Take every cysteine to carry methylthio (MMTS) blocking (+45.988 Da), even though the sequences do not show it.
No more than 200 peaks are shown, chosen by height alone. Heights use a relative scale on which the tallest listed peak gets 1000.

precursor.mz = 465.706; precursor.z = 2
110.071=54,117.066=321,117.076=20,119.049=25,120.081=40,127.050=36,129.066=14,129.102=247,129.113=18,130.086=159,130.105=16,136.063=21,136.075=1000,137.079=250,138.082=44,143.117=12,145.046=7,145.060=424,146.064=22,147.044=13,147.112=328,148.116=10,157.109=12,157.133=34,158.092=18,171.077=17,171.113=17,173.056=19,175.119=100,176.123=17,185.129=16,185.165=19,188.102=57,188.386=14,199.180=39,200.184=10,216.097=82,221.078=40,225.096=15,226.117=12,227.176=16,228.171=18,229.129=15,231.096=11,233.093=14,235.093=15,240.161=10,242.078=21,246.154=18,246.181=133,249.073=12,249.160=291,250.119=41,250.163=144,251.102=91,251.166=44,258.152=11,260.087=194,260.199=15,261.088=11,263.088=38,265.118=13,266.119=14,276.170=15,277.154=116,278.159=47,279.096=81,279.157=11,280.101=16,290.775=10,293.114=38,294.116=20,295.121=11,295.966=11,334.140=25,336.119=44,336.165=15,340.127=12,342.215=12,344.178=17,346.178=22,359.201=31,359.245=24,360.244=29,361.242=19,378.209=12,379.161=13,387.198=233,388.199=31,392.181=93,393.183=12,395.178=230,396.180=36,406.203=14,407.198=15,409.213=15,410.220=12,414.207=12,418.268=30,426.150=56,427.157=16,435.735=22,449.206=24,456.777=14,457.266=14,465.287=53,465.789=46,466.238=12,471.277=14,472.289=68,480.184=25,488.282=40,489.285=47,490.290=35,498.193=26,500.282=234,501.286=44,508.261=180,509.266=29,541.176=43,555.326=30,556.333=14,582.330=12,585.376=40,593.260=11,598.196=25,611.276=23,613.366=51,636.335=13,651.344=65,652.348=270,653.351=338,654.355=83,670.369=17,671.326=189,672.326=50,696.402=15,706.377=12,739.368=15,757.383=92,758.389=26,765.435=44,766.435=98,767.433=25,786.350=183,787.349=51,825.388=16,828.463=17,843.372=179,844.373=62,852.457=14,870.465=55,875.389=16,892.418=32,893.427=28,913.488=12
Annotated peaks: 147.112 y1, 246.181 y2, 395.178 y3, 508.261 y4, 671.326 y5, 336.165 y5^2, 786.350 y6, 843.372 y7, 145.060 b2, 260.087 b3, 129.102 y1-H2O, 130.086 y1-NH3, 228.171 y2-H2O, 127.050 b2-H2O, 242.078 b3-H2O, 117.066 a2, 173.056 internal GD, 221.078 internal CV-CO, 235.093 internal LC-CO, 249.073 internal CV, 249.160 internal YL-CO, 251.102 internal DY-CO, 263.088 internal LC, 277.154 internal YL, 279.096 internal DY, 336.119 internal GDY, 392.181 internal DYL, 426.150 internal YLC, 449.206 internal GDYL, 541.176 internal DYLC, 136.075 immonium Y, 130.105 y1-H2O+i, 137.079 immonium Y+i, 138.082 immonium Y+2i, 146.064 b2+i, 148.116 y1+i, 261.088 b3+i, 278.159 internal YL+i, 280.101 internal DY+i, 393.183 internal DYL+i, 396.180 y3+i, 427.157 internal YLC+i, 509.266 y4+i, 672.326 y5+i, 787.349 y6+i, 844.373 y7+i
Best match: SGDYLCVK
Conf.: 99%
Also possible: none found
Formula: C39H63N9O13S2; Calculated mass: 929.3987 Da; Explained intensity: 58%; Backbone bonds with an ion: 7 of 7; Residues whose order the peaks leave open: none
Probable second peptide in the scan: RTEIITNYLSDHSAIK, 4+, precursor 466.00. Ions: 387.198 b3, 418.268 y4, 500.282 b4, 555.326 y5, 613.366 b5, 757.383 y7, 870.465 y8

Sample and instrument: Enzyme used for proteolysis: trypsin. The spectra come from Orbitrap Exploris 480, and fragmentation was by HCD.